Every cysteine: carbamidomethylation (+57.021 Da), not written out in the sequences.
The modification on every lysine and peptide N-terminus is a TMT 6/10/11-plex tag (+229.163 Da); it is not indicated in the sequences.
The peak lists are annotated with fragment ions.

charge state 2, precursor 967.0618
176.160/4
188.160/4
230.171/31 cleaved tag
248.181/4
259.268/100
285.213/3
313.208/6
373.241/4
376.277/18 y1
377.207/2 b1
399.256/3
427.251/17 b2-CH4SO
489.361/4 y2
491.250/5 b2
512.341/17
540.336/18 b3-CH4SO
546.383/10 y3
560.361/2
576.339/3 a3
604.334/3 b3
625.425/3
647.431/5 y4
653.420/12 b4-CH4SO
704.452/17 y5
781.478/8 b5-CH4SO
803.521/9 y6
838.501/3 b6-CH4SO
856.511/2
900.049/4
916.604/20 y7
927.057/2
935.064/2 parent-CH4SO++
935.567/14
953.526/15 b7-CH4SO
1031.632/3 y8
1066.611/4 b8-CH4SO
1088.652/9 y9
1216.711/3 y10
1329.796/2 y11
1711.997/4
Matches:
  M[Oxidation]NIIQGN[Deamidated]LVGTGLK, very high
Mods: oxidation on M1 and deamidation on N7
Monoisotopic mass: 1932.1120 Da
Intensity explained: 56%
Backbone bonds with an ion: 13 of 13
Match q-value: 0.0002
Neutral mass: 1932.109 Da

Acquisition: This one is from Bacillus subtilis PY79. Conditions of this sample: strain: PY79; material: mature spores; extract: high pH reversed-phase peptide fraction; fraction: 5. Digestion protease: trypsin. Run on Orbitrap Fusion.